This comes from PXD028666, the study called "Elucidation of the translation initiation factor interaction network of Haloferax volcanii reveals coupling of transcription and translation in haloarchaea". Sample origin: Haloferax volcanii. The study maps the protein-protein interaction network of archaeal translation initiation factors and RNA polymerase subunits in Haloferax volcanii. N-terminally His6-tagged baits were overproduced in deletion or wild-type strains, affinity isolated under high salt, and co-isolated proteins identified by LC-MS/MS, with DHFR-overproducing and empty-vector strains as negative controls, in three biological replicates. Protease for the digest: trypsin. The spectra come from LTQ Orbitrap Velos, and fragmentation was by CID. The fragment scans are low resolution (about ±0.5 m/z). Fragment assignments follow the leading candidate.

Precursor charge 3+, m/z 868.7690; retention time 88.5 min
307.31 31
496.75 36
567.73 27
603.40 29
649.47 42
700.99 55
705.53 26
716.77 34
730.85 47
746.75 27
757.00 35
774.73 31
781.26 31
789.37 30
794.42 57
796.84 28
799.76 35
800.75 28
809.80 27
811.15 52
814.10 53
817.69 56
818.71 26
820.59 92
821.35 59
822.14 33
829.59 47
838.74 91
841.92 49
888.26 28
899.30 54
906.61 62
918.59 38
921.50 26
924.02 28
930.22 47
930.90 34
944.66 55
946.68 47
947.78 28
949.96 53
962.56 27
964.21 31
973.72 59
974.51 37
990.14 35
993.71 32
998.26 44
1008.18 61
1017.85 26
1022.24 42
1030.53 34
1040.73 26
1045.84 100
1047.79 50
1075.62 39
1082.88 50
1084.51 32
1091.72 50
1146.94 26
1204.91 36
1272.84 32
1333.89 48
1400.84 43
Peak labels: 829.59 = y7 | 944.66 = y8 | 1045.84 = y9 | 1272.84 = y11 | 1400.84 = y12 | 700.99 = y12++ | 567.73 = y15+++ | 705.53 = b6 | 1091.72 = b10 | 1204.91 = b11
Best hit: RAGYEQSLSVLQQVTDESDIHTK
Probability correct: 99%
Theoretical neutral mass: 2603.2827 Da | Precursor mass error: +0.9 ppm | Matched intensity: 18% | Protein match: Lipoyl synthase (lipA, A0A6C0UQG1) | Species: Haloferax volcanii